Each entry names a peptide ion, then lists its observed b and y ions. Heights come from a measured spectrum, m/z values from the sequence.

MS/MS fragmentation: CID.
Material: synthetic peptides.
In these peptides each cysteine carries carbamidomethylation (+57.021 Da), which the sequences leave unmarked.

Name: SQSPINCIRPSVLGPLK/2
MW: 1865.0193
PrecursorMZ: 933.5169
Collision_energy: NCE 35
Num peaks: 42
260.197 1 y2
303.130 2 b3
357.250 12 y3
400.183 2 b4
414.271 25 y4
513.267 9 b5
527.355 16 y5
528.766 7 b9^2+
540.350 2 y10^2+
577.293 1 b10^2+
620.366 2 y11^2+
620.809 2 b11^2+
626.424 5 y6
627.310 7 b6
670.343 1 b12^2+
677.387 10 y12^2+
713.456 3 y7
726.885 3 b13^2+
755.396 7 b14^2+
782.456 100 y14^2+
787.340 6 b7
803.922 9 b15^2+
810.508 48 y8
825.972 81 y15^2+
860.464 11 b16^2+
890.001 10 y16^2+
900.424 8 b8
966.609 29 y9
1056.526 39 b9
1079.693 11 y10
1153.578 1 b10
1239.724 16 y11
1240.610 17 b11
1339.679 19 b12
1353.767 14 y12
1452.763 34 b13
1466.851 4 y13
1509.784 19 b14
1563.904 11 y14
1606.837 1 b15
1650.936 5 y15
1719.921 3 b16

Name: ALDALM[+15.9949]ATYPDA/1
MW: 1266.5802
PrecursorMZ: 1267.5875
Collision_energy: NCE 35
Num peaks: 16
371.193 1 b4
465.198 1 y4
484.277 1 b5
566.246 1 y5
631.312 3 b6
637.283 1 y6
702.349 6 b7
784.318 2 y7
803.397 11 b8
897.402 1 y8
966.460 100 b9
968.439 1 y9
1063.513 1 b10
1083.466 1 y10
1178.540 4 b11
1196.550 1 y11

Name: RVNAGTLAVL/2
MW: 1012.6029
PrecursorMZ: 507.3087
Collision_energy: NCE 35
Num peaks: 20
231.170 5 y2
256.177 1 b2
300.167 1 b6^2+
302.207 1 y3
356.709 2 b7^2+
370.220 1 b3
392.227 32 b8^2+
415.292 1 y4
441.257 2 b4
441.761 100 b9^2+
498.278 9 b5
516.339 1 y5
573.361 1 y6
599.326 2 b6
644.398 1 y7
712.410 4 b7
758.441 1 y8
783.447 26 b8
857.509 1 y9
882.516 6 b9

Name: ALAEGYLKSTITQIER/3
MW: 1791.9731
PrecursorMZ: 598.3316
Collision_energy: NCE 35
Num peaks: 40
175.119 1 y1
185.128 7 b2
256.166 4 b3
273.156 1 y4^2+
304.162 6 y2
323.680 7 y5^2+
380.222 4 y6^2+
385.208 6 b4
417.246 11 y3
423.740 4 b8^2+
430.745 2 y7^2+
442.230 2 b5
467.256 2 b9^2+
474.261 5 y8^2+
517.779 6 b10^2+
538.309 7 y9^2+
545.304 12 y4
574.322 13 b11^2+
605.293 2 b6
624.845 5 b12^2+
646.352 40 y5
676.383 4 y11^2+
688.875 7 b13^2+
704.893 42 y12^2+
718.377 8 b7
745.417 6 b14^2+
759.436 13 y6
769.415 35 y13^2+
804.933 100 y14^2+
809.938 5 b15^2+
846.472 3 b8
860.484 2 y7
861.475 2 y15^2+
933.504 2 b9
947.516 8 y8
1034.552 7 b10
1075.611 1 y9
1147.636 5 b11
1248.683 1 b12
1376.742 1 b13

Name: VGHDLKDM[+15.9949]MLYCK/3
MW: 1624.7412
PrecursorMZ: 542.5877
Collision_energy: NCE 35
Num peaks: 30
157.097 1 b2
205.095 2 b4^2+
261.637 1 b5^2+
292.149 2 y4^2+
294.156 16 b3
307.143 4 y2
383.198 9 b7^2+
409.183 26 b4
431.187 11 y6^2+
470.207 18 y3
488.700 9 y7^2+
552.748 9 y8^2+
578.778 7 b10^2+
583.291 23 y4
609.290 57 y9^2+
650.362 9 b6
660.310 17 b11^2+
666.803 100 y10^2+
714.331 4 y5
735.333 32 y11^2+
740.325 18 b12^2+
763.844 30 y12^2+
765.389 15 b7
861.367 7 y6
912.424 4 b8
976.394 8 y7
1043.465 1 b9
1104.489 1 y8
1156.549 1 b10
1217.573 1 y9

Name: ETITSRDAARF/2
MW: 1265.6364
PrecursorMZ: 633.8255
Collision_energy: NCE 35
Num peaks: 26
231.098 4 b2
290.148 1 y5^2+
322.187 3 y2
344.182 1 b3
368.198 1 y6^2+
393.224 3 y3
402.198 1 b7^2+
411.714 1 y7^2+
437.717 1 b8^2+
445.229 4 b4
462.238 17 y8^2+
464.262 100 y4
473.235 1 b9^2+
518.780 10 y9^2+
532.261 1 b5
551.286 84 b10^2+
569.304 70 y10^2+
579.289 19 y5
688.362 8 b6
735.390 1 y6
803.389 99 b7
874.427 3 b8
923.469 1 y8
945.464 10 b9
1101.565 1 b10
1137.601 1 y10

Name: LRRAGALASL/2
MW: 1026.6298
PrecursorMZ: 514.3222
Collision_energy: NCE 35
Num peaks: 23
219.134 5 y2
270.192 1 b2
277.680 1 b5^2+
290.171 1 y3
313.198 2 b6^2+
369.740 4 b7^2+
379.730 1 y8^2+
403.255 1 y4
405.259 8 b8^2+
426.294 3 b3
448.775 13 b9^2+
457.780 100 y9^2+
474.292 1 y5
497.331 2 b4
531.314 1 y6
554.352 1 b5
602.351 1 y7
625.389 1 b6
738.473 1 b7
758.452 3 y8
809.510 1 b8
896.542 1 b9
914.553 1 y9

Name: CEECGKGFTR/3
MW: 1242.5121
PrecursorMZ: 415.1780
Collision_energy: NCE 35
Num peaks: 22
175.119 4 y1
212.121 1 y3^2+
240.632 1 y4^2+
276.167 11 y2
290.081 17 b2
304.679 7 y5^2+
333.190 35 y6^2+
382.639 8 b6^2+
413.205 1 y7^2+
419.123 2 b3
423.235 7 y3
477.727 100 y8^2+
480.257 55 y4
484.684 1 b8^2+
542.248 34 y9^2+
579.154 2 b4
608.352 3 y5
636.175 3 b5
665.373 3 y6
764.270 1 b6
821.292 1 b7
825.404 1 y7

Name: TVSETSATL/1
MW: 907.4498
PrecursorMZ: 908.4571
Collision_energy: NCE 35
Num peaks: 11
288.155 1 b3
304.187 1 y3
391.219 1 y4
417.198 6 b4
492.266 12 y5
518.246 25 b5
605.278 24 b6
621.309 12 y6
676.315 74 b7
708.341 49 y7
777.362 100 b8

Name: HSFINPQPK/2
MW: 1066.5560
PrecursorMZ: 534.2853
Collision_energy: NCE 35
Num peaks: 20
225.098 41 b2
235.142 1 y4^2+
244.166 43 y2
300.150 1 b5^2+
348.677 3 b6^2+
348.706 3 y6^2+
372.167 10 b3
372.224 10 y3
412.706 1 b7^2+
465.756 1 y8^2+
469.277 25 y4
485.251 15 b4
583.320 22 y5
599.294 28 b5
696.346 35 b6
696.404 35 y6
824.405 65 b7
843.472 100 y7
921.458 1 b8
930.504 76 y8

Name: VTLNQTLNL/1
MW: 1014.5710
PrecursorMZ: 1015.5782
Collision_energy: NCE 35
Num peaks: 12
314.207 1 b3
359.229 1 y3
428.250 3 b4
460.277 2 y4
556.309 23 b5
588.335 11 y5
657.357 22 b6
702.378 20 y6
770.441 77 b7
815.462 19 y7
884.484 100 b8
916.510 2 y8

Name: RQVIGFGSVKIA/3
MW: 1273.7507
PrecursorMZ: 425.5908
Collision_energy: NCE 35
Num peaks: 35
143.087 1 b2^2+
166.121 1 y3^2+
192.621 1 b3^2+
203.139 13 y2
215.655 1 y4^2+
249.163 16 b4^2+
259.171 6 y5^2+
277.674 10 b5^2+
285.167 2 b2
287.682 20 y6^2+
331.234 9 y3
351.208 51 b6^2+
361.216 14 y7^2+
379.719 26 b7^2+
384.235 26 b3
389.727 28 y8^2+
430.302 8 y4
446.269 2 y9^2+
472.769 5 b9^2+
495.803 1 y10^2+
497.319 36 b4
517.334 24 y5
536.817 62 b10^2+
554.341 48 b5
559.832 1 y11^2+
574.356 52 y6
593.359 100 b11^2+
701.409 17 b6
721.424 3 y7
758.431 3 b7
778.446 9 y8
845.463 1 b8
891.530 1 y9
944.531 7 b9
1072.626 1 b10